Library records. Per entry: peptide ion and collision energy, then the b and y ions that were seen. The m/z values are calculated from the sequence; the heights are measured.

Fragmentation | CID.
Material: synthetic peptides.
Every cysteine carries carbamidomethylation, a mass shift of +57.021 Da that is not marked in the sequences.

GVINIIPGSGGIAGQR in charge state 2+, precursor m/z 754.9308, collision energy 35
1. 270.181 (1) <b3>
2. 303.178 (1) <y2>
3. 360.199 (2) <y3>
4. 373.201 (1) <y8++>
5. 384.224 (3) <b4>
6. 401.712 (1) <y9++>
7. 431.236 (3) <y4>
8. 450.238 (2) <y10++>
9. 497.308 (15) <b5>
10. 506.780 (1) <y11++>
11. 544.320 (2) <y5>
12. 563.322 (1) <y12++>
13. 601.342 (2) <y6>
14. 610.392 (30) <b6>
15. 620.344 (3) <y13++>
16. 658.363 (3) <y7>
17. 676.886 (2) <y14++>
18. 707.445 (2) <b7>
19. 726.420 (3) <y15++>
20. 745.395 (14) <y8>
21. 764.466 (1) <b8>
22. 802.417 (3) <y9>
23. 851.499 (3) <b9>
24. 899.469 (100) <y10>
25. 908.520 (1) <b10>
26. 965.541 (2) <b11>
27. 1012.553 (24) <y11>
28. 1078.625 (3) <b12>
29. 1125.637 (2) <y12>
30. 1149.663 (2) <b13>
31. 1206.684 (1) <b14>
32. 1239.680 (1) <y13>
33. 1334.743 (1) <b15>
34. 1352.765 (1) <y14>

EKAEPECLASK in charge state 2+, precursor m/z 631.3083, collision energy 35
1. 234.145 (4) <y2>
2. 258.145 (6) <b2>
3. 278.142 (1) <b5++>
4. 305.182 (2) <y3>
5. 329.182 (5) <b3>
6. 354.173 (1) <y6++>
7. 402.700 (2) <y7++>
8. 418.266 (3) <y4>
9. 458.225 (14) <b4>
10. 467.221 (1) <y8++>
11. 555.277 (1) <b5>
12. 558.255 (4) <b10++>
13. 566.787 (12) <y10++>
14. 578.297 (7) <y5>
15. 684.320 (2) <b6>
16. 707.339 (2) <y6>
17. 804.392 (100) <y7>
18. 933.435 (18) <y8>
19. 957.435 (1) <b8>
20. 1004.472 (41) <y9>
21. 1028.472 (3) <b9>
22. 1115.504 (3) <b10>
23. 1132.567 (1) <y10>

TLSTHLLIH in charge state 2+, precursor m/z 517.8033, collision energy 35
1. 156.077 (21) <y1>
2. 215.139 (16) <b2>
3. 248.168 (1) <y4++>
4. 269.161 (11) <y2>
5. 302.171 (3) <b3>
6. 316.698 (13) <y5++>
7. 327.184 (1) <b6++>
8. 367.221 (7) <y6++>
9. 382.245 (10) <y3>
10. 403.219 (2) <b4>
11. 410.737 (100) <y7++>
12. 440.269 (1) <b8++>
13. 467.279 (11) <y8++>
14. 495.329 (24) <y4>
15. 540.278 (5) <b5>
16. 632.388 (18) <y5>
17. 653.362 (9) <b6>
18. 733.436 (16) <y6>
19. 766.446 (18) <b7>
20. 820.468 (79) <y7>
21. 879.530 (43) <b8>
22. 933.552 (1) <y8>

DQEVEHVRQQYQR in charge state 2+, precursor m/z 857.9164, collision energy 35
1. 244.093 (1) <b2>
2. 303.178 (1) <y2>
3. 373.135 (1) <b3>
4. 419.190 (1) <b7++>
5. 439.733 (1) <y6++>
6. 466.241 (1) <y3>
7. 472.204 (1) <b4>
8. 489.267 (1) <y7++>
9. 497.241 (1) <b8++>
10. 557.797 (17) <y8++>
11. 561.270 (1) <b9++>
12. 594.299 (2) <y4>
13. 601.246 (1) <b5>
14. 622.318 (1) <y9++>
15. 625.300 (1) <b10++>
16. 671.852 (19) <y10++>
17. 706.831 (2) <b11++>
18. 722.358 (5) <y5>
19. 736.374 (2) <y11++>
20. 738.305 (2) <b6>
21. 770.861 (3) <b12++>
22. 800.403 (100) <y12++>
23. 837.374 (4) <b7>
24. 878.459 (1) <y6>
25. 977.528 (1) <y7>
26. 993.475 (2) <b8>
27. 1114.586 (1) <y8>
28. 1121.533 (1) <b9>
29. 1243.629 (1) <y9>
30. 1249.592 (1) <b10>
31. 1342.698 (1) <y10>
32. 1412.655 (1) <b11>
33. 1540.714 (3) <b12>

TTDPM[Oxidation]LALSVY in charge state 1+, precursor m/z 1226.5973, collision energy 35
1. 368.182 (1) <y3>
2. 415.182 (1) <b4>
3. 481.266 (1) <y4>
4. 552.303 (1) <y5>
5. 562.218 (1) <b5>
6. 665.387 (1) <y6>
7. 675.302 (3) <b6>
8. 746.339 (5) <b7>
9. 812.422 (1) <y7>
10. 859.423 (14) <b8>
11. 909.475 (4) <y8>
12. 946.455 (13) <b9>
13. 1024.502 (1) <y9>
14. 1045.523 (100) <b10>

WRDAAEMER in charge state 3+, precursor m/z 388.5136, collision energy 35
1. 172.097 (1) <b2++>
2. 175.119 (20) <y1>
3. 218.105 (17) <y3++>
4. 265.130 (7) <b4++>
5. 282.626 (14) <y4++>
6. 300.648 (41) <b5++>
7. 304.162 (31) <y2>
8. 318.145 (8) <y5++>
9. 343.188 (6) <b2>
10. 353.663 (6) <y6++>
11. 365.169 (53) <b6++>
12. 411.177 (2) <y7++>
13. 430.690 (8) <b7++>
14. 435.202 (100) <y3>
15. 458.215 (6) <b3>
16. 489.227 (16) <y8++>
17. 529.252 (17) <b4>
18. 564.245 (50) <y4>
19. 600.289 (29) <b5>
20. 635.282 (3) <y5>
21. 706.319 (1) <y6>
22. 729.331 (12) <b6>
23. 821.346 (1) <y7>
24. 860.372 (1) <b7>

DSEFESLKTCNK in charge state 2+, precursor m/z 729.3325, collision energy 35
1. 261.156 (6) <y2>
2. 332.109 (10) <b3>
3. 382.210 (1) <y6++>
4. 421.186 (11) <y3>
5. 425.726 (4) <y7++>
6. 479.177 (9) <b4>
7. 490.247 (3) <y8++>
8. 519.243 (1) <b9++>
9. 522.234 (63) <y4>
10. 563.782 (59) <y9++>
11. 599.258 (1) <b10++>
12. 608.220 (9) <b5>
13. 628.303 (23) <y10++>
14. 650.329 (49) <y5>
15. 656.280 (1) <b11++>
16. 671.819 (100) <y11++>
17. 695.252 (7) <b6>
18. 763.413 (25) <y6>
19. 808.336 (9) <b7>
20. 850.445 (72) <y7>
21. 936.431 (3) <b8>
22. 979.488 (49) <y8>
23. 1037.479 (13) <b9>
24. 1126.556 (24) <y9>
25. 1197.509 (7) <b10>
26. 1255.599 (2) <y10>
27. 1311.552 (8) <b11>